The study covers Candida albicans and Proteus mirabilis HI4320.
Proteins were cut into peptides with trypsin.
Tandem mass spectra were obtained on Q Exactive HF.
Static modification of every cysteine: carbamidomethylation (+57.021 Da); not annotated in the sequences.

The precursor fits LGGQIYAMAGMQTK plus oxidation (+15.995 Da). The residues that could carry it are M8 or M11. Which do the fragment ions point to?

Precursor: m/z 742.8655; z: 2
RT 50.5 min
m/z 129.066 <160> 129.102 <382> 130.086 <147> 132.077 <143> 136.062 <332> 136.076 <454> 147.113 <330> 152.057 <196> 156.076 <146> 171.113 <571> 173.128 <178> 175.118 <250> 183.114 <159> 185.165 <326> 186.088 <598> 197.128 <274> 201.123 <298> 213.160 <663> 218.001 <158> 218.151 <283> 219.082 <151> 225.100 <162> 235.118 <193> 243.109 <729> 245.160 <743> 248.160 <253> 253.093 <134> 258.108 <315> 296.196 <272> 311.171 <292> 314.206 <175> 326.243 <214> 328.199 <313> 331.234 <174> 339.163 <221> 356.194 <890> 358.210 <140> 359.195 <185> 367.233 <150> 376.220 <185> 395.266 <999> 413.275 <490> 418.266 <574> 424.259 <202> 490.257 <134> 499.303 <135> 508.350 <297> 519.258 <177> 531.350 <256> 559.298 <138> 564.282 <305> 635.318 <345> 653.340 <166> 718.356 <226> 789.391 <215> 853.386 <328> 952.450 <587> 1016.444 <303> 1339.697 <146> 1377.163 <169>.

The ions y5 at 564.282 and y6 at 635.318 fit M8 and not M11. site: M8 | peptide: LGGQIYAM(ox)AGMQTK.

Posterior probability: 99%
Marked peaks: 356.194 = b4 | 243.109 = GGQ internal | 952.450 = y9-CH4SO | 171.113 = b2 | 136.076 = Imm-Y | 129.102 = y1-H2O | 635.318 = y6 | 147.113 = y1 | 853.386 = y8 | 328.199 = a4 | 564.282 = y5 | 1016.444 = y9 | 248.160 = y2 | 718.356 = y7-CH4SO | 339.163 = b4-NH3 | 789.391 = y8-CH4SO | 359.195 = y3-NH3 | 376.220 = y3 | 130.086 = y1-NH3 | 358.210 = y3-H2O